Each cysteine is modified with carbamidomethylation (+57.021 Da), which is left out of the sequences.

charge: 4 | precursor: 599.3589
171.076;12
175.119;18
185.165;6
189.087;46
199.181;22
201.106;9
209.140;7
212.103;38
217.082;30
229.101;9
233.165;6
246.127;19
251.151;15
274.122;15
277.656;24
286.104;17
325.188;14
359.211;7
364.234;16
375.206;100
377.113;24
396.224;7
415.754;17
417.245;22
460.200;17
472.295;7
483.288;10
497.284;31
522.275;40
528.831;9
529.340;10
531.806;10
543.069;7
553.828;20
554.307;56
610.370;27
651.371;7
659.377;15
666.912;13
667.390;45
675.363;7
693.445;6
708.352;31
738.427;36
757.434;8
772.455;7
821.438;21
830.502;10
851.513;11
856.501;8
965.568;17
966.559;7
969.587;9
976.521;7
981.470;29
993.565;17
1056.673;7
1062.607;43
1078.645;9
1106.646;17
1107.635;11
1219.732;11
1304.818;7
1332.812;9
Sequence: LIHVNRPILYIPNLAIHLER [0.99]
Formula: C112H184N32O26
Share of listed intensity explained: 43%
Backbone bonds with an ion: 13 of 19
Residues whose order the peaks leave open: L1-H3, N5-P7, P12-N13, L18-E19
Ions assigned: {"175.119": "y1", "417.245": "y3", "554.307": "y4", "277.656": "y4^2", "667.390": "y5", "738.427": "y6", "851.513": "y7", "1062.607": "y9", "531.806": "y9^2", "966.559": "y16^2", "364.234": "b3", "830.502": "b7", "415.754": "b7^2", "472.295": "b8^2", "1056.673": "b9", "528.831": "b9^2", "1219.732": "b10", "610.370": "b10^2", "1332.812": "b11", "666.912": "b11^2", "772.455": "b13^2", "325.188": "y5-H2O^2", "199.181": "a2", "1304.818": "a11", "212.103": "internal PN", "251.151": "internal IH", "396.224": "internal PNLA"}

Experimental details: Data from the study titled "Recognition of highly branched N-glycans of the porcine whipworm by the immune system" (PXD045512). Sampled organism(s): Trichuris suis. The protease here was trypsin. Instrument for these spectra: Q Exactive.